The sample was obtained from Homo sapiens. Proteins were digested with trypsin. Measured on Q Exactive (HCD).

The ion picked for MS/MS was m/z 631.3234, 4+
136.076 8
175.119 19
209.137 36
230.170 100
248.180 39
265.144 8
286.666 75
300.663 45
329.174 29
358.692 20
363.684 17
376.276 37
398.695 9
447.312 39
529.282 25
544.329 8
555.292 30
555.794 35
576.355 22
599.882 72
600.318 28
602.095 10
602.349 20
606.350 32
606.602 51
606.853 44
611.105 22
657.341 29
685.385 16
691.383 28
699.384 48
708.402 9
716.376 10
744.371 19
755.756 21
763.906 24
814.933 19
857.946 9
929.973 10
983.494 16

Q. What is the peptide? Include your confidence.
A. {"[+229.1629]-SM[+15.9949]EAGSSTEGK[+229.1629]YEDEAK[+229.1629]": "very likely"}

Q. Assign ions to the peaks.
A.
ion	m/z
y1	376.28
y2	447.31
y3	576.36
y4	691.38
y6	983.49
y8(2+)	699.38
y9(2+)	763.91
y11(2+)	857.95
y13(2+)	929.97
b3-CH4SO	529.28
b4-CH4SO	600.32
b5-CH4SO	657.34
b6-CH4SO	744.37
int. EGK[+229.1629]	544.33
Imm-Y	136.08
cleaved tag	230.17